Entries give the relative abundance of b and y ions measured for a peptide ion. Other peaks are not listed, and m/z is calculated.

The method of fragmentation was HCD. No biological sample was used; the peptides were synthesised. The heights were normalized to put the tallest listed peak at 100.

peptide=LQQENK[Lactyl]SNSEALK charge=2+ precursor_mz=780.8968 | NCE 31
147.113 28 y1+
242.150 65 b2+
260.197 12 y2+
331.234 12 y3+
370.208 18 b3+
460.277 12 y4+
474.753 2 y8++
499.251 9 b4+
547.309 15 y5+
613.294 5 b5+
660.326 6 y11++
661.352 22 y6+
724.355 4 y12++
748.384 100 y7+
813.410 2 b6+
900.442 3 b7+
948.500 19 y8+
1062.543 20 y9+
1191.585 29 y10+
1230.560 2 b10+
1301.597 3 b11+
1319.644 39 y11+
1447.702 3 y12+

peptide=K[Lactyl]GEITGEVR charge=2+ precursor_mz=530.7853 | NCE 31
175.119 27 y1+
258.145 56 b2+
274.187 39 y2+
281.153 1 y5++
301.163 2 b5++
337.695 1 y6++
387.187 100 b3+
403.230 4 y3+
460.251 38 y4+
500.271 10 b4+
561.299 88 y5+
601.319 3 b5+
658.341 1 b6+
674.383 63 y6+
787.383 3 b7+
803.426 45 y7+
860.447 89 y8+
886.452 1 b8+

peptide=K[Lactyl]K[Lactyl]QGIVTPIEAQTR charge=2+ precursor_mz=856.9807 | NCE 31
175.119 14 y1+
276.167 7 y2+
401.239 100 b2+
404.225 11 y3+
407.725 3 y7++
458.248 9 y8++
475.262 20 y4+
529.298 36 b3+
555.332 1 b9++
586.320 28 b4+
604.305 10 y5+
619.853 1 b10++
699.404 22 b5+
717.389 7 y6+
719.401 1 b12++
756.923 2 y13++
798.472 9 b6+
814.442 79 y7+
899.520 5 b7+
915.489 79 y8+
1014.558 80 y9+
1127.642 12 y10+
1184.663 63 y11+
1312.722 73 y12+
1512.838 3 y13+

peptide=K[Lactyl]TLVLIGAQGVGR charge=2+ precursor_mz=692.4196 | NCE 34
175.119 46 y1+
232.140 13 y2+
302.171 36 b2+
388.230 6 y4+
415.255 43 b3+
514.324 11 b4+
587.326 12 y6+
644.347 91 y7+
757.432 65 y8+
870.516 100 y9+
969.584 53 y10+
1082.668 45 y11+
1183.716 15 y12+

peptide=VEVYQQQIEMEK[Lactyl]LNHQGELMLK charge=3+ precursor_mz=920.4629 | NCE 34
147.113 38 y1+
229.118 100 b2+
260.197 10 y2+
328.187 23 b3+
391.237 12 y3+
504.321 10 y4+
619.309 19 b5+
818.444 11 y7+

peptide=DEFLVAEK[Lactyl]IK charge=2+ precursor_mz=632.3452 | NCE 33
147.113 14 y1+
245.077 100 b2+
260.197 8 y2+
392.145 52 b3+
460.313 19 y3+
505.229 5 b4+
589.356 16 y4+
660.393 70 y5+
759.461 74 y6+
872.545 38 y7+
1019.614 13 y8+

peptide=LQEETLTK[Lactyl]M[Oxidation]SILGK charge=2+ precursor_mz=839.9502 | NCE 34
147.113 17 y1+
242.150 3 b2+
371.193 9 b3+
601.283 9 b5+
664.370 60 y6+
714.367 4 b6+
864.486 39 y7+
965.534 79 y8+
1078.618 100 y9+

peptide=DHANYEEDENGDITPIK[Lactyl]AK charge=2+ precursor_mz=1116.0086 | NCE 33
147.113 12 y1+
218.150 10 y2+
253.093 100 b2+
324.130 55 b3+
418.266 59 y3+
438.173 34 b4+
601.237 26 b5+
628.403 93 y5+
729.451 24 y6+
730.279 23 b6+
842.535 13 y7+
859.322 11 b7+
974.349 11 b8+
1014.583 13 y9+
1103.391 10 b9+
1372.695 9 y12+
1389.483 20 b12+
1603.614 8 b14+

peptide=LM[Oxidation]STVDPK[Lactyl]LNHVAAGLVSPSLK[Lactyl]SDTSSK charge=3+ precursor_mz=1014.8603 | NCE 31
147.113 16 y1+
161.092 4 y3++
234.145 1 y2+
261.127 66 b2+
321.177 9 y3+
348.159 35 b3+
422.225 13 y4+
449.206 29 b4+
469.245 4 y8++
537.251 12 y5+
548.275 7 b5+
561.288 24 y10++
594.302 1 b10++
604.804 28 y11++
624.284 20 y6+
663.302 26 b6+
712.366 11 b12++
774.909 2 y15++
783.403 13 b14++
810.428 6 y16++
811.914 3 b15++
824.400 11 y7+
868.456 7 b16++
917.990 16 b17++
928.492 7 y18++
937.484 16 y8+
961.506 12 b18++
985.513 13 y19++
1024.516 2 y9+
1042.055 5 y20++
1121.568 62 y10+
1142.113 5 y21++
1190.640 73 y22++
1208.600 41 y11+
1248.153 20 y23++
1297.687 18 y24++
1307.669 26 y12+
1324.657 14 b11+
1348.211 2 y25++
1391.727 100 y26++
1405.218 3 b26++
1477.774 7 y14+
1548.812 11 y15+
1619.849 22 y16+
1718.917 7 y17+
1735.905 2 b16+
1970.019 2 y19+

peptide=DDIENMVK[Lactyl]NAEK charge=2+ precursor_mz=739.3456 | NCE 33
147.113 33 y1+
231.061 47 b2+
276.155 13 y2+
344.145 42 b3+
347.193 22 y3+
461.235 64 y4+
473.188 12 b4+
587.231 7 b5+
661.352 100 y5+
718.271 13 b6+
760.420 93 y6+
891.460 41 y7+
1005.503 76 y8+
1134.546 60 y9+
1247.630 5 y10+

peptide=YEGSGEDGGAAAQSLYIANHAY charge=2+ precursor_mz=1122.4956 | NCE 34
293.113 64 b2+
350.135 31 b3+
390.177 100 y3+
504.220 47 y4+
575.257 98 y5+
688.341 52 y6+
851.405 58 y7+
964.489 30 y8+
1051.521 45 y9+
1179.579 26 y10+
1250.616 34 y11+
1321.654 57 y12+
1621.760 26 y16+